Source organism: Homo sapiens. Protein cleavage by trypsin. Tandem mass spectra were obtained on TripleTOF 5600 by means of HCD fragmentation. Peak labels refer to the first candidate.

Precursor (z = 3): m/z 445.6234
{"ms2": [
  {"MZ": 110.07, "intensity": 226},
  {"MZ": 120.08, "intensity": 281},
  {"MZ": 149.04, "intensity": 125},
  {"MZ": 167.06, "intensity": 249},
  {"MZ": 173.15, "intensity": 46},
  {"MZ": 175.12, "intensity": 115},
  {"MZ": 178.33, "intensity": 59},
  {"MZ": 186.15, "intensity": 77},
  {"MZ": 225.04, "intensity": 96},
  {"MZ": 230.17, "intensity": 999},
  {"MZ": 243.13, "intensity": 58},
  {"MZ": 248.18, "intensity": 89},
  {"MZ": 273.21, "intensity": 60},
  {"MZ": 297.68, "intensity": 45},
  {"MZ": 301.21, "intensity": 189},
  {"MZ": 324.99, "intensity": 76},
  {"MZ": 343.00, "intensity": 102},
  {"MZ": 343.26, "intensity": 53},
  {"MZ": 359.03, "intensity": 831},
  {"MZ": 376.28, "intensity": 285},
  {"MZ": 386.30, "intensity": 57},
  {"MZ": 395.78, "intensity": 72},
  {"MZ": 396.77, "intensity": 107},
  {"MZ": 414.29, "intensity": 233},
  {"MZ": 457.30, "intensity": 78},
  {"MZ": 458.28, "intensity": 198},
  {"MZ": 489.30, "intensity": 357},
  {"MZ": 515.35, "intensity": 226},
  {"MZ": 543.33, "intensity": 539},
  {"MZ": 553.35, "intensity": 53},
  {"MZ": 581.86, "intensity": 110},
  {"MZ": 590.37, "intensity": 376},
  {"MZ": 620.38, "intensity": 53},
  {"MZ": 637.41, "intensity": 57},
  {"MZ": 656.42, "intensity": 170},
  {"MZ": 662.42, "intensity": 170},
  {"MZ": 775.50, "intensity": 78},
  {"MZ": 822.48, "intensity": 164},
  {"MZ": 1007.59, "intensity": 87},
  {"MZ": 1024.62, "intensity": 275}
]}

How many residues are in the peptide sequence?
7 residues.

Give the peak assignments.
m/z 120.08: immonium F
m/z 230.17: whole tag
m/z 273.21: a1
m/z 301.21: b1
m/z 376.28: y1
m/z 386.30: a2
m/z 396.77: y4++
m/z 414.29: b2
m/z 543.33: b3
m/z 656.42: b4
m/z 662.42: y3-NH3
m/z 775.50: y4-NH3

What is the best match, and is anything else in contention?
  [TMT6plex]-ALELFRK[TMT6plex] | secure, 98%

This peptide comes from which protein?
Myoglobin (MB, P02144), residues 135 to 141.

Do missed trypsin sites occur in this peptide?
Yes, 1: after R6.

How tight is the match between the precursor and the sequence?
Error -0.3 ppm vs. calculated m/z 445.6235.